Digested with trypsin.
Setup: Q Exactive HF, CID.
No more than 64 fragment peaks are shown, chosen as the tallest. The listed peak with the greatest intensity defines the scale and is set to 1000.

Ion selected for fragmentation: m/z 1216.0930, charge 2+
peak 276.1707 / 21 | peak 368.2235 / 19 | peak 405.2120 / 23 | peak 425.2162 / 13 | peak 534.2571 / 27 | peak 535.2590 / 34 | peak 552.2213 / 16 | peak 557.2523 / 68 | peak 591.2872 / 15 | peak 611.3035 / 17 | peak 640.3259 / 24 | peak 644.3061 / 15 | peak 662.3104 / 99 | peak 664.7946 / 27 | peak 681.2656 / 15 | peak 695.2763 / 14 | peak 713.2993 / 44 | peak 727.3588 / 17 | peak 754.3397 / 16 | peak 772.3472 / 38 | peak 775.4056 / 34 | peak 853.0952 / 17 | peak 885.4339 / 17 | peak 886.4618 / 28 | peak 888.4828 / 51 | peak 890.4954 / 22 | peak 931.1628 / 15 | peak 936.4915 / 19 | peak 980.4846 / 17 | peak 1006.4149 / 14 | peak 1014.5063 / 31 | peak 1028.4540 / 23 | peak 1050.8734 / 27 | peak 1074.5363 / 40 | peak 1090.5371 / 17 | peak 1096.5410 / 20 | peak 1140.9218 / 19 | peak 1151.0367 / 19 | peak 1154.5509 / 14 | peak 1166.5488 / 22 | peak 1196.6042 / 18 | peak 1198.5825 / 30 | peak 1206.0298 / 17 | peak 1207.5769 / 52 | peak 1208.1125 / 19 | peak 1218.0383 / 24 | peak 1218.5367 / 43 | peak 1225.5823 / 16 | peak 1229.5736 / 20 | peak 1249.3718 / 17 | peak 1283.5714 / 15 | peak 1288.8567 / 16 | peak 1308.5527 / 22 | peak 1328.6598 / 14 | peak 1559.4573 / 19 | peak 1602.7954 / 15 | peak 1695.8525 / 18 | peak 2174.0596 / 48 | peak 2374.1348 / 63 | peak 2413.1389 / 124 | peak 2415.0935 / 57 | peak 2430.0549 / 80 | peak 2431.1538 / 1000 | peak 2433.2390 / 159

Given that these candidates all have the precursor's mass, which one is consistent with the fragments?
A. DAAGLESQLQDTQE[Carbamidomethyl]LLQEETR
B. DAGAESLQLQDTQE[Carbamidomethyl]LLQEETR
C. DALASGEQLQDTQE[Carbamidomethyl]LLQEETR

A, namely DAAGLESQLQDTQE[Carbamidomethyl]LLQEETR. Series b and y, matched ions: 12 for A, 10 for B and 10 for C.

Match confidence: 90%
Assigned peaks:
276.1707  y2
405.2120  y3
534.2571  y4
557.2523  b6
644.3061  y5-H2O
662.3104  y5
754.3397  b8-H2O
772.3472  b8
775.4056  y6
885.4339  b9
888.4828  y7
1074.5363  y8
1207.5769  parent-NH3++
1229.5736  b12
2174.0596  y18
2431.1538  parent